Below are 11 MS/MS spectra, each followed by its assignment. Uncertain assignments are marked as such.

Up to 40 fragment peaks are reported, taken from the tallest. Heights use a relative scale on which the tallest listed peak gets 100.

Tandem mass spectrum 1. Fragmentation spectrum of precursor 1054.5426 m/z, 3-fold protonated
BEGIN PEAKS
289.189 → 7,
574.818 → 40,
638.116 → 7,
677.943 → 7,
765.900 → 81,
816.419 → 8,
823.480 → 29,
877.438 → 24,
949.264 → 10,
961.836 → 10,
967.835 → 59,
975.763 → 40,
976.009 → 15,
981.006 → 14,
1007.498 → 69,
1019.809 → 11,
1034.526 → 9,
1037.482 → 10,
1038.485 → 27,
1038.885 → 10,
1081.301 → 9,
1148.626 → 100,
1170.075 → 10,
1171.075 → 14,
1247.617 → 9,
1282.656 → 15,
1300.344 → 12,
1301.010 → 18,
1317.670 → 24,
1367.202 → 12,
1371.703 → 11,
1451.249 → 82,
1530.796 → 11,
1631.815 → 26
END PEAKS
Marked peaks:
ion	m/z
y11²⁺	574.818
b16²⁺	765.900
b17²⁺	816.419
y8	823.480
y30³⁺	967.835
b21²⁺	1007.498
y11	1148.626
b24²⁺	1170.075
y27²⁺	1317.670
y28²⁺	1367.202
y30²⁺	1451.249
b16	1530.796
b17	1631.815
Proposed sequence: M[+15.9949]IPAVAANIHPTGSGPTPPGMPPMPGNILGPR
Conf.: fairly confident, 90%
Elemental formula: C139H225N39O39S3
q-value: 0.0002
Observed mass: 3160.606 Da
Residues whose order the peaks leave open: M1-I2, P3-A4, A6-P16, P18-M21, P22-M24, P25-R32

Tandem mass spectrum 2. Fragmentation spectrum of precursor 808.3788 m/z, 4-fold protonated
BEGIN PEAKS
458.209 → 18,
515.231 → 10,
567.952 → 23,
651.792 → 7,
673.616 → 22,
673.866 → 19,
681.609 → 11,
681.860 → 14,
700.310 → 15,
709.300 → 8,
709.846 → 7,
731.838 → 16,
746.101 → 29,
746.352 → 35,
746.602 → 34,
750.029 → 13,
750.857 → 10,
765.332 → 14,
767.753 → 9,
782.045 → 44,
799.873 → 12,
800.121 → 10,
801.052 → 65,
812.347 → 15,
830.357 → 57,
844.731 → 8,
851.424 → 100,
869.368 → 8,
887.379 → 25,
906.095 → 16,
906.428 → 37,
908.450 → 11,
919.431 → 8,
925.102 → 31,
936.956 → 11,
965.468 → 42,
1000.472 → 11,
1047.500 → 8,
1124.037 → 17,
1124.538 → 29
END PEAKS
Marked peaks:
ion	m/z
b4	458.209
b5	515.231
y16³⁺	567.952
y6	709.300
y13²⁺	709.846
y23³⁺	782.045
y24³⁺	801.052
b8-H2O	812.347
b8	830.357
y25³⁺	844.731
y16²⁺	851.424
b9-H2O	869.368
b9	887.379
y27³⁺	906.095
y27³⁺ iso1	906.428
y17²⁺	908.450
y28³⁺	925.102
y18²⁺	936.956
y19²⁺	965.468
y22²⁺	1124.037
y22²⁺ iso1	1124.538
Proposed sequence: MTPQGPSMGPPGYGGNPSVRPGLAQSGM[+15.9949]DQSR
Conf.: fairly confident, 90%
Elemental formula: C133H212N42O46S3
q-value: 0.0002
Observed mass: 3229.486 Da
Residues whose order the peaks leave open: M1-Q4, P6-S7, P11-Y13, P17-V19, R20-S26, G27-R32

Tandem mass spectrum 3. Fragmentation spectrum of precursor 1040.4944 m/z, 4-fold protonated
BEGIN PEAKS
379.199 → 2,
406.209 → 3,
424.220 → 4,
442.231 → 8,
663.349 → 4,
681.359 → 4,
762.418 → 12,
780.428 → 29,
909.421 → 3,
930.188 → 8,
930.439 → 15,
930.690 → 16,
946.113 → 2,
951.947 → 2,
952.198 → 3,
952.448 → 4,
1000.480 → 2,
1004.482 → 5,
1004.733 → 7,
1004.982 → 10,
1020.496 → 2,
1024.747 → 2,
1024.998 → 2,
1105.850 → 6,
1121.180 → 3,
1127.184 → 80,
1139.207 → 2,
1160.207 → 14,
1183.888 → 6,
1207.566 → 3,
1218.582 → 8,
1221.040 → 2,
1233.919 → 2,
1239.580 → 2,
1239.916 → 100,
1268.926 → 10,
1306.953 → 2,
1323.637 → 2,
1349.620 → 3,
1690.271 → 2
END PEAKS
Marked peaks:
ion	m/z
b5-H2O	424.220
b5	442.231
b8-H2O	663.349
b8	681.359
b9-H2O	762.418
b9	780.428
y16²⁺	909.421
y26³⁺	946.113
y9-H2O	1000.480
y38⁴⁺	1004.482
y38⁴⁺ iso1	1004.733
y38⁴⁺ iso2	1004.982
y31³⁺	1127.184
y32³⁺	1160.207
y33³⁺	1183.888
y34³⁺	1207.566
y35³⁺	1239.916
y36³⁺	1268.926
b14	1323.637
y12	1349.620
y31²⁺	1690.271
Proposed sequence: SGPLSPAAVPGNQM[+15.9949]PPRPPSGQSDSIMHPSM[+15.9949]NQSSIAQDR
Conf.: tentative, 55%
Observed mass: 4157.948 Da

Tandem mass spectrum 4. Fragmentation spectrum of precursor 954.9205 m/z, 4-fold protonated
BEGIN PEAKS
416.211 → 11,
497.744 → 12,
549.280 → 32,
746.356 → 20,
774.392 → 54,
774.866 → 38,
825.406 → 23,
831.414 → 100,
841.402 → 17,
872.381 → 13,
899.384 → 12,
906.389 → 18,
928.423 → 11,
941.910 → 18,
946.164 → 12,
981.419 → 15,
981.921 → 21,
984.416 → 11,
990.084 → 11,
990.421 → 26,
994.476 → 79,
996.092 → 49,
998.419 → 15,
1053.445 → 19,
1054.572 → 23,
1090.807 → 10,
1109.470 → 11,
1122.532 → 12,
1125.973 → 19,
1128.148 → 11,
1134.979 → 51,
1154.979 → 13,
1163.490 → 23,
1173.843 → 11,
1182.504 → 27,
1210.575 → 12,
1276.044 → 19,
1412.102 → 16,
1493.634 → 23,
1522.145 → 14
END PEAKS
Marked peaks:
ion	m/z
y8²⁺	416.211
y9²⁺	497.744
y5	549.280
y14²⁺	746.356
y7	774.392
y15²⁺	774.866
y8	831.414
b17²⁺	872.381
y18²⁺	928.423
b19²⁺	981.419
b19²⁺ iso1	981.921
y9	994.476
b21²⁺	1053.445
y10	1122.532
b22-H2O²⁺	1125.973
b22²⁺	1134.979
b23-NH3²⁺	1154.979
b23²⁺	1163.490
b25²⁺	1276.044
b28²⁺	1412.102
b29²⁺	1493.634
b30²⁺	1522.145
Proposed sequence: QPSGGQMHSGVGSYQQNSMGSYGPQGSQYGPQGGYPR
Conf.: fairly confident, 90%
Elemental formula: C160H234N50O56S2
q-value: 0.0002
Observed mass: 3815.653 Da
Residues whose order the peaks leave open: Q1-N17, S18-M19, G20-S21, P24-Q25, G26-S27, P31-Q32, G33-R37

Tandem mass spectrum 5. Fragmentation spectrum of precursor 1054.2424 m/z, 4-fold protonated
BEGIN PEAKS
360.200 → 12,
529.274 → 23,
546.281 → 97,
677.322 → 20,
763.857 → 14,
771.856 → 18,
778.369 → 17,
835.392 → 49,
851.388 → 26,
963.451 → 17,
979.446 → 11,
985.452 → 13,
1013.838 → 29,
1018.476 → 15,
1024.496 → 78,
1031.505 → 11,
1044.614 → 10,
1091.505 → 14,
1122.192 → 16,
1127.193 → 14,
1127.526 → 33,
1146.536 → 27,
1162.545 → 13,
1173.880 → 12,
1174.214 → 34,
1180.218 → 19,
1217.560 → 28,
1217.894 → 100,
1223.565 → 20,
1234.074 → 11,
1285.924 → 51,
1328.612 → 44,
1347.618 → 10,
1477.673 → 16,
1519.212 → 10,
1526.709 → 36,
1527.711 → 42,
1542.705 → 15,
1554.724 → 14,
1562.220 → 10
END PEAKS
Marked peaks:
ion	m/z
y3	360.200
b5	529.274
y4	546.281
y5	677.322
b15²⁺	771.856
y6	778.369
y7	835.392
y8	963.451
y9	1091.505
y10	1162.545
b24²⁺	1234.074
b30²⁺	1526.709
b15	1542.705
b31²⁺	1562.220
Proposed sequence: DRVSAPPGSSAQQNM[+15.9949]PPQM[+15.9949]MGGPIQASAEVAQQGTMWQGR
Conf.: doubtful, 35%
Alternative assignments: DRVSAPPGSSAQQNM[+15.9949]PPQMM[+15.9949]GGPIQASAEVAQQGTMWQGR (doubtful, 30%); DRVSAPPGSSAQQNMPPQM[+15.9949]M[+15.9949]GGPIQASAEVAQQGTMWQGR (doubtful, 20%)
Localization is not certain.
Observed mass: 4212.940 Da

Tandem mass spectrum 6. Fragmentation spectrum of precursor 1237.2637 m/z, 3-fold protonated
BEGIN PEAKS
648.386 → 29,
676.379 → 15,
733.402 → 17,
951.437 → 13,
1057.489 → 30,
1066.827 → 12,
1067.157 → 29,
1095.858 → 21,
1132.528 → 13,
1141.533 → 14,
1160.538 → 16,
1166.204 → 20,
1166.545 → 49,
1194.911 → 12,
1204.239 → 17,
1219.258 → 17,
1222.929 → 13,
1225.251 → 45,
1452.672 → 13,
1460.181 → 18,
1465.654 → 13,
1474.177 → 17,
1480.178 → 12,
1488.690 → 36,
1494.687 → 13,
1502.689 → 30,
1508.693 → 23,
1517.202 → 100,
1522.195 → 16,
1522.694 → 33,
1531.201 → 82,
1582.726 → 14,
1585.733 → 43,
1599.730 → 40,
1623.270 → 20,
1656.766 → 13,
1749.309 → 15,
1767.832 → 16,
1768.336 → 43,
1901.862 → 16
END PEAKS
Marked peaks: -
Proposed sequence: none found
Observed mass: 3708.769 Da

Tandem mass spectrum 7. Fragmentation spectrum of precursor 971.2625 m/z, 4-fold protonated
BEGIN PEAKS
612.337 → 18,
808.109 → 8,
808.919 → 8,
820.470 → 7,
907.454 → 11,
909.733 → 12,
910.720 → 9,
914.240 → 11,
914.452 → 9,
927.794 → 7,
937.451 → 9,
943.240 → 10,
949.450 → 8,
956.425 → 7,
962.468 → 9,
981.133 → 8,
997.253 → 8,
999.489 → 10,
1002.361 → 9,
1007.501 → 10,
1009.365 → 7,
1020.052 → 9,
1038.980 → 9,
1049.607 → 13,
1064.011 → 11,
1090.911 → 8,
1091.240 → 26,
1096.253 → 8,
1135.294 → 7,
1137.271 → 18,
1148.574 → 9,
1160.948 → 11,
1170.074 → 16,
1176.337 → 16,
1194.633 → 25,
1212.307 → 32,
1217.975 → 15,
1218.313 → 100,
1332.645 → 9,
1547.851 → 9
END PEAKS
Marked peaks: -
Proposed sequence: no peptide assigned
Observed mass: 3881.021 Da

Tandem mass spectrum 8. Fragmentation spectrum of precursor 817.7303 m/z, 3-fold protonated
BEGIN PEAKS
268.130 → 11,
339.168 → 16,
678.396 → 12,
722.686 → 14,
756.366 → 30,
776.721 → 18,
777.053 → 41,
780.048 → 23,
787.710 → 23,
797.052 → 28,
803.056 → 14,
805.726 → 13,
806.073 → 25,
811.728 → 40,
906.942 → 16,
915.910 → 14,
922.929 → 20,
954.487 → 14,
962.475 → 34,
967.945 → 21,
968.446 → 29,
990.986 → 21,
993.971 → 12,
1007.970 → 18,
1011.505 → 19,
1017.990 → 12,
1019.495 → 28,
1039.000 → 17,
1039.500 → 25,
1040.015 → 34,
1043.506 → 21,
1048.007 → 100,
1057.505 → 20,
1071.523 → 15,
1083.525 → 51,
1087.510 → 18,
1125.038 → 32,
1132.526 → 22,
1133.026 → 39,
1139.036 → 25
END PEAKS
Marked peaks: -
Proposed sequence: none found
Observed mass: 2450.169 Da

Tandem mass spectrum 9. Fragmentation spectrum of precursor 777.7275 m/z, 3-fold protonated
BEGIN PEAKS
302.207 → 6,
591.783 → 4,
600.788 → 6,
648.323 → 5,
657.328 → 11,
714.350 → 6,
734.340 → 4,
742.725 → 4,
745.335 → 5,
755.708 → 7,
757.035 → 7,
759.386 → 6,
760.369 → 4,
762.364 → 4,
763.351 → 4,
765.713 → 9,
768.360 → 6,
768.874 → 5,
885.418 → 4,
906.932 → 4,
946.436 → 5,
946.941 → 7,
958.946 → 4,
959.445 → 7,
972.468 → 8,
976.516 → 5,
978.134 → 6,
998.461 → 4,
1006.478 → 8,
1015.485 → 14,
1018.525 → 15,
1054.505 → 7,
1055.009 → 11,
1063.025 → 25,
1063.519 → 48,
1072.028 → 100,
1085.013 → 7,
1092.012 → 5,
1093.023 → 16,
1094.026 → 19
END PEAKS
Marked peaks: -
Proposed sequence: unknown
Observed mass: 2330.161 Da

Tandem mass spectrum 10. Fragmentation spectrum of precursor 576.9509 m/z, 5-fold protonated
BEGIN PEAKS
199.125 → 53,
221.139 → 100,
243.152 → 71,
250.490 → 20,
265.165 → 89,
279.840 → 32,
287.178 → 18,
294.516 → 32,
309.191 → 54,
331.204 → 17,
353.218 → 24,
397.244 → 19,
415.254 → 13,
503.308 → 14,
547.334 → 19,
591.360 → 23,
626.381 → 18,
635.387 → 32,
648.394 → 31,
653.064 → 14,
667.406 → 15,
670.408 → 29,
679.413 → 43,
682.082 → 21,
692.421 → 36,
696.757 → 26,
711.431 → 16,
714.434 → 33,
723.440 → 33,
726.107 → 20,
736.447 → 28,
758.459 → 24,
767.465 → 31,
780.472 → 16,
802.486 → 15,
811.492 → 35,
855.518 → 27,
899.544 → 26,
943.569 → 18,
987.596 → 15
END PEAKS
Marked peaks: -
Proposed sequence: none found
Observed mass: 2879.718 Da

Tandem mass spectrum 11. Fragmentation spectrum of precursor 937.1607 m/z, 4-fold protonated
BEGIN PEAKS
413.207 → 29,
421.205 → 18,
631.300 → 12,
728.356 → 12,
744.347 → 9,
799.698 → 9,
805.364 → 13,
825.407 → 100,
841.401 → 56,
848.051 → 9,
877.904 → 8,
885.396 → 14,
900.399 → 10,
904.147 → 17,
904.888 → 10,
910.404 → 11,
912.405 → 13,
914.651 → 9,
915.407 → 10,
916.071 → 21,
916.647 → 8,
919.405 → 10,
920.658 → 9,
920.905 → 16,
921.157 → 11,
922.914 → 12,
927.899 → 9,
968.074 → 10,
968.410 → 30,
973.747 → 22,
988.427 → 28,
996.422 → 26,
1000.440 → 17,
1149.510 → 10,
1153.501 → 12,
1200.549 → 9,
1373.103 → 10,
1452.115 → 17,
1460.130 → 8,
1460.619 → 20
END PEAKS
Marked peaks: -
Proposed sequence: no confident match
Observed mass: 3744.614 Da

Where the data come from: Sample from Mus musculus. Nuclear extract anti-ARID1A IP on Protein G Dynabeads, on-bead DSSO cross-linking, Tris quench, LysC/trypsin digestion, high-pH reversed-phase fractionation (8 fractions), nanoLC C18 Orbitrap Lumos, CID-MS2/MS3 targeted on DSSO mass difference. Experimental condition: strain: mouse embryonic stem cells; material: nuclear extract; treatment: DSSO cross-linking; extract: anti-ARID1A immunoprecipitation, high-pH reversed-phase fractionated. Cleaved with trypsin. Precursors were fragmented using CID; instrument: Orbitrap Fusion Lumos.